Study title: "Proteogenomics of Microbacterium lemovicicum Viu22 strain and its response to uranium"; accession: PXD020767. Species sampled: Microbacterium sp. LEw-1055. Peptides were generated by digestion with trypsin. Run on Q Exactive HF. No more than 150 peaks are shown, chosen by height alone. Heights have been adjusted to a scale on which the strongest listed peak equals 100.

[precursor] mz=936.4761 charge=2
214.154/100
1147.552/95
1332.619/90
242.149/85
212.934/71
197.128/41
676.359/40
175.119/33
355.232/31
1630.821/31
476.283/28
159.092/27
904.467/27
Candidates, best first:
- QLLGGAGGAGGELDAETLSR	fairly confident
Precursor mass error: -0.4 ppm
Residues whose order the peaks leave open: Q1-L2, G4-A6, G7-A9, G10-E12, L13-D14, A15-E16, T17-S19
Fragment assignments: 175.119 is y1; 476.283 is y4; 676.359 is y6; 904.467 is y8; 1147.552 is y11; 1332.619 is y14; 242.149 is b2; 355.232 is b3; 214.154 is a2